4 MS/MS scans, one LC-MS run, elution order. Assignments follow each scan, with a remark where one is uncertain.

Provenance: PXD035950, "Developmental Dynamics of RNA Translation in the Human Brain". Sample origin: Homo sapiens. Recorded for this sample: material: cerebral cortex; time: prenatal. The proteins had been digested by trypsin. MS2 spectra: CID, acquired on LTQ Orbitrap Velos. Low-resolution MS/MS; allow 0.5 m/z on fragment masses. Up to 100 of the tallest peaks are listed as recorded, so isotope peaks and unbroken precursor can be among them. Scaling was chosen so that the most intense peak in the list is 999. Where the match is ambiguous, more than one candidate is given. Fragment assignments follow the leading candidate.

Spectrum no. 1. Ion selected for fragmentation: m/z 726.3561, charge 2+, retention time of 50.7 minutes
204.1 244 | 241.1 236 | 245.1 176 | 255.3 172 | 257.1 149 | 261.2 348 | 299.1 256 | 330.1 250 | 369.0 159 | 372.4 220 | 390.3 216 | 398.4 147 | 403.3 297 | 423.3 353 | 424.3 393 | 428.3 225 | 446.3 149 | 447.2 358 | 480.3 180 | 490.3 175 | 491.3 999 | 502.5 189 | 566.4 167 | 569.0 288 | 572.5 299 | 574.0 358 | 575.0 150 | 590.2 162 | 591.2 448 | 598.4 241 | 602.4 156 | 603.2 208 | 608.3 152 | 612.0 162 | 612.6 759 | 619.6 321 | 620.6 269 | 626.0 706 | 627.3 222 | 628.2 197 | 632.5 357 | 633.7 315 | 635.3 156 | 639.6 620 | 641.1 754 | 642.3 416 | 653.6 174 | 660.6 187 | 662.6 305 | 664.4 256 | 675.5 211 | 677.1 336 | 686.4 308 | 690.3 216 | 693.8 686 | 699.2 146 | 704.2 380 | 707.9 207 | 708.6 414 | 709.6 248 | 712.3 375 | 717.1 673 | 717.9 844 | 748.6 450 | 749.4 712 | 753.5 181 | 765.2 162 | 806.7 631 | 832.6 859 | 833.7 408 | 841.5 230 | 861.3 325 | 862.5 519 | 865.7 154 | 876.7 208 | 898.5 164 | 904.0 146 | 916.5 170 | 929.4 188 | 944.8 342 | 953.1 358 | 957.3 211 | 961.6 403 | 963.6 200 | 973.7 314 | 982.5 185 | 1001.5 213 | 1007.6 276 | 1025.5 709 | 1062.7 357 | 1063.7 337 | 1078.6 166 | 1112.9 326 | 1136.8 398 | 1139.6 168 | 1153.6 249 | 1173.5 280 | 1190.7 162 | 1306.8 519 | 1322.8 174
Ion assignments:
261.2	y2
299.1	b3
390.3	y3
491.3	y4
590.2	b5
675.5	a6
749.4	y6
832.6	b7
833.7	b7 iso1
862.5	y7
961.6	b8
1025.5	y8
1062.7	b9
1153.6	y9
Possible identities:
1. AVQQYLEETQ(deam)NK	0.55
2. AVQQYLEETQN(deam)K	0.40

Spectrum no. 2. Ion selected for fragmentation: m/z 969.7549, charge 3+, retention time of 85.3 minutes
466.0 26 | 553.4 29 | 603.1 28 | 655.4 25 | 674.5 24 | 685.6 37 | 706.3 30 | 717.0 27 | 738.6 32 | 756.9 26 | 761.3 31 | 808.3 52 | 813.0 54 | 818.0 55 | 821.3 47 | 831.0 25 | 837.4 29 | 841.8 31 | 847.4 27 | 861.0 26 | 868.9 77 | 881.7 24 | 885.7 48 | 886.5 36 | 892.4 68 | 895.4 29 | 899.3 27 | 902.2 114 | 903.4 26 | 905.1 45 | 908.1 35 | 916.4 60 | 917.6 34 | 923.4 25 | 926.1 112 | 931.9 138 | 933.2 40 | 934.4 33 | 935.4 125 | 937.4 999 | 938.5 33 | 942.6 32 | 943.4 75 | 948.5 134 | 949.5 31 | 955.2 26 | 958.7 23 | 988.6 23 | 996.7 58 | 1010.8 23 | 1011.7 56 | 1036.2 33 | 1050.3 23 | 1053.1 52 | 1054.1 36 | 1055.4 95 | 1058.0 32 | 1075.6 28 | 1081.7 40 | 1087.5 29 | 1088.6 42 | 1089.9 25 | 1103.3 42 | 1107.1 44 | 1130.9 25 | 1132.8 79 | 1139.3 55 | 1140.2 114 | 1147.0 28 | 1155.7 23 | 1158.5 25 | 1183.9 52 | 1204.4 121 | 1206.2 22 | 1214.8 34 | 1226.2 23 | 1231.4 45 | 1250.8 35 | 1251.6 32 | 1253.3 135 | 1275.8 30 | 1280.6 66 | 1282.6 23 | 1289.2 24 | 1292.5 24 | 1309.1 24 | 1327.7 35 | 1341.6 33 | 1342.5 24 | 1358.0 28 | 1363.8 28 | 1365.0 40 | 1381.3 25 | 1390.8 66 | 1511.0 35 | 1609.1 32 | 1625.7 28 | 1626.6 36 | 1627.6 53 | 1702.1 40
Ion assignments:
902.2	y15-18^2 or b25-98^3
916.4	y8
917.6	y8 iso1
937.4	prec-98^3
1087.5	b11
1204.4	y21^2
1231.4	b23-98^2
1282.6	y11
1625.7	b15
Possible identities:
1. KM(ox)GAPESGLAEYLFDKHTLGDS(ph)DNES	0.75
2. KM(ox)GAPESGLAEYLFDKHTLGDSDNES(ph)	0.15

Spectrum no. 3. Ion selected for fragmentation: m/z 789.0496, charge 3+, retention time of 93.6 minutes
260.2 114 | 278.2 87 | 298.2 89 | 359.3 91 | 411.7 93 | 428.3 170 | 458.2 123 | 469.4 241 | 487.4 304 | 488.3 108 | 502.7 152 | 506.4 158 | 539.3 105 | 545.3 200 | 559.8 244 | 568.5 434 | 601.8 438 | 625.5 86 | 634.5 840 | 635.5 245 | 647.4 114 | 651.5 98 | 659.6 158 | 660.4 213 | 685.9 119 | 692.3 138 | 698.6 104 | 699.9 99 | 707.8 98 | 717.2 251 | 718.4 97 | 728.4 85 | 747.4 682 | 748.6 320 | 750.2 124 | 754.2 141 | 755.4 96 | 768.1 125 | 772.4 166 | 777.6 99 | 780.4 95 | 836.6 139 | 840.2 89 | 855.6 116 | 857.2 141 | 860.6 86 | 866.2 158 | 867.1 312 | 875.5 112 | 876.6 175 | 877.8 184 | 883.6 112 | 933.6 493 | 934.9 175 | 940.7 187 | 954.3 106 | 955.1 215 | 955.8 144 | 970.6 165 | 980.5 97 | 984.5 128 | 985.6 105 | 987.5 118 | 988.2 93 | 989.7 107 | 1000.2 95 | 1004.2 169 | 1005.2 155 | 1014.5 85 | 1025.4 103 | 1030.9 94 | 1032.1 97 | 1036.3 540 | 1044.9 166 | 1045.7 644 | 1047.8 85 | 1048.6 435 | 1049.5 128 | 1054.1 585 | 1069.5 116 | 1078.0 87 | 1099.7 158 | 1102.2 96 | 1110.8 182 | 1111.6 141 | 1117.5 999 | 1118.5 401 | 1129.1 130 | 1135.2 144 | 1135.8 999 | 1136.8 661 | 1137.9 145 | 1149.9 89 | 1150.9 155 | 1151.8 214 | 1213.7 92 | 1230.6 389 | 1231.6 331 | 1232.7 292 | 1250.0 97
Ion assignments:
260.2	y2
359.3	y3
469.4	y4-18
487.4	y4
488.3	y4 iso1
539.3	b4
568.5	y10^2
634.5	y5
635.5	y5 iso1
659.6	b11^2
717.2	b12^2
747.4	y6
748.6	y6 iso1
876.6	y7
933.6	y8
987.5	y17^2
1004.2	b17^2
1048.6	y9
1049.5	y9 iso1
1117.5	b9
1118.5	b9 iso1
1230.6	b10
1231.6	b10 iso1
Possible identities:
1. IYDM(ox)DKDGYISN(deam)GELFQVLK	0.99

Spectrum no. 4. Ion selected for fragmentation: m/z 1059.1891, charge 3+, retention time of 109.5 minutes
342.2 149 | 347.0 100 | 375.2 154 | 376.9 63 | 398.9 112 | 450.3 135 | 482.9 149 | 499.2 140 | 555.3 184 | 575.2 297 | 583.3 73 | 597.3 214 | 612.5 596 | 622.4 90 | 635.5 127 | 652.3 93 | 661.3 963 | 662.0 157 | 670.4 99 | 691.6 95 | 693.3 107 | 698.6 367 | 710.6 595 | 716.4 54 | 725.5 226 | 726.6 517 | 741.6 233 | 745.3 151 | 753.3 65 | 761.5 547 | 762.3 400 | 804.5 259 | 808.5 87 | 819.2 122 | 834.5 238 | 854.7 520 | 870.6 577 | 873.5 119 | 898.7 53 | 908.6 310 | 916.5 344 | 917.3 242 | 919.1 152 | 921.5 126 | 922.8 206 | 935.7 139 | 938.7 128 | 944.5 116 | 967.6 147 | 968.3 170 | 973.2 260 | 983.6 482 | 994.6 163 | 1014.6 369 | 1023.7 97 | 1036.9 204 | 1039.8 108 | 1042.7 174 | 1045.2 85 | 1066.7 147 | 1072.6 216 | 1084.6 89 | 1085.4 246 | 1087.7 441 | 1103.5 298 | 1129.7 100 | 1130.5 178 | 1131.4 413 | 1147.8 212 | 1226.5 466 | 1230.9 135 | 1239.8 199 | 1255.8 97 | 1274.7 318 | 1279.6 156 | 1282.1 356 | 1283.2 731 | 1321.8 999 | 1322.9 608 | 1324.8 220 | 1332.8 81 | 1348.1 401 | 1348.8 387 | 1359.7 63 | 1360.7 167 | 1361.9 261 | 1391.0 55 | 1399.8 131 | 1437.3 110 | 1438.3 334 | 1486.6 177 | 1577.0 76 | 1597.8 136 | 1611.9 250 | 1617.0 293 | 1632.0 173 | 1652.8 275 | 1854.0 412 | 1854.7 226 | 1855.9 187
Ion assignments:
342.2	b3
555.3	b5-17
612.5	y5
716.4	b7
726.6	y6
761.5	y13^2
819.2	b15-18^2
854.7	y7
908.6	y15^2
916.5	b9
919.1	b17-18^2
967.6	b18-18^2
973.2	y16^2
1084.6	b11-18
1230.9	y21^2
1321.8	y11
1322.9	y11 iso1
1359.7	y24^2
1437.3	b26^2
Possible identities:
1. LDLDN(deam)SGSLSVEEFM(ox)SLPELQQNPLVQR	0.65
2. LDLDNSGSLSVEEFM(ox)SLPELQ(deam)QNPLVQR	0.10
3. anything else	0.25